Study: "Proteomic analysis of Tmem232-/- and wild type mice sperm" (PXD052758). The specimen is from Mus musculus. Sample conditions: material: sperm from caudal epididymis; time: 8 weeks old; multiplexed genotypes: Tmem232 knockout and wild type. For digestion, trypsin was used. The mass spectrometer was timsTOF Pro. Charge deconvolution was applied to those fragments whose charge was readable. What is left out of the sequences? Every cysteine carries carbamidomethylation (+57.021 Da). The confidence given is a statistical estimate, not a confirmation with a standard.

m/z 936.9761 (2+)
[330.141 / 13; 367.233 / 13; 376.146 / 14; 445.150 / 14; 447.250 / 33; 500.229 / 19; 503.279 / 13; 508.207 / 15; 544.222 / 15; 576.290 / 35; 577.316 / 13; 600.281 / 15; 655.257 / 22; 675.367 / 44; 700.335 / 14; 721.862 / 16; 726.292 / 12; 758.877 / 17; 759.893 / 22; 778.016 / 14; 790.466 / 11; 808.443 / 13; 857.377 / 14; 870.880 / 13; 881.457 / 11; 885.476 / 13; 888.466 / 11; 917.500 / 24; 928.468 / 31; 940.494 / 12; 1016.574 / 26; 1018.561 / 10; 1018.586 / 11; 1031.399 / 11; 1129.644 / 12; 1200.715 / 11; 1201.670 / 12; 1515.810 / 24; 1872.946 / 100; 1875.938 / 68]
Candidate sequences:
1) EEVGEEAIVELVEN(deam)GKK (35%)
2) other (65%)
Measured neutral mass: 1871.938 Da
Ion assignments:
- 1872.946: prec
- 675.367: y(6)
- 576.290: y(5)
- 447.250: y(4)
- 928.468: prec-17^2+
- 1016.574: y(9)
- 1515.810: y(14)
- 917.500: y(8)
- 655.257: b(6)-18
- 544.222: b(5)
- 857.377: b(8)
- 1129.644: y(10)
- 726.292: b(7)-18